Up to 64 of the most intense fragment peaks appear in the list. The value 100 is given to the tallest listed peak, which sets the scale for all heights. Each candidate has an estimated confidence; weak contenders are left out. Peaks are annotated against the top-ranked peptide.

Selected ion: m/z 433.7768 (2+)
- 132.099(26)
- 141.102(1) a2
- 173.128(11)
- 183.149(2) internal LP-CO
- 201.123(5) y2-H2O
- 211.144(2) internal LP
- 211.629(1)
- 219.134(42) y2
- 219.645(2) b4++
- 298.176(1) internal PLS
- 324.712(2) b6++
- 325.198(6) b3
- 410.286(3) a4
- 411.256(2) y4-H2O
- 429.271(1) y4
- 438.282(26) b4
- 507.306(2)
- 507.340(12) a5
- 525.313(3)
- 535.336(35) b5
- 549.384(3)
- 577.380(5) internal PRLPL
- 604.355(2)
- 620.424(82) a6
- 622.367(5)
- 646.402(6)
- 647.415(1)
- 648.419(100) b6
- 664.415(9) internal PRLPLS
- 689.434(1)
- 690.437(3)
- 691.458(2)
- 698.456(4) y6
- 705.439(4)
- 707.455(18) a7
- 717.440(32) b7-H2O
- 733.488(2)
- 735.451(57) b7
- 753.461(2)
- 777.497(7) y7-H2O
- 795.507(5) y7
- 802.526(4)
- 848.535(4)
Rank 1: APRLPLSL (confidence 99%)
PTMs: none
Share of listed intensity explained: 85%
Precursor neutral mass: 865.539 Da
Order not fixed by the main ion series: none

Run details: The sample analysed here came from Homo sapiens. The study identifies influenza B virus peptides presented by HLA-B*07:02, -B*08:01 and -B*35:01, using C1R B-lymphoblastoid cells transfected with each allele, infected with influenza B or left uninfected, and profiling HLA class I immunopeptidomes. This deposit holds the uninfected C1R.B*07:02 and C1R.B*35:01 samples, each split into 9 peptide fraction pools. The sample: strain: C1R.B*07:02; material: B-lymphoblastoid cells; genotype: transfected with HLA-B*07:02; treatment: uninfected; extract: HLA class I peptides immunopurified with W6/32 antibody; fraction: pool 5. The peptides went into the measurement without being digested by a protease. Spectrometer: Q Exactive.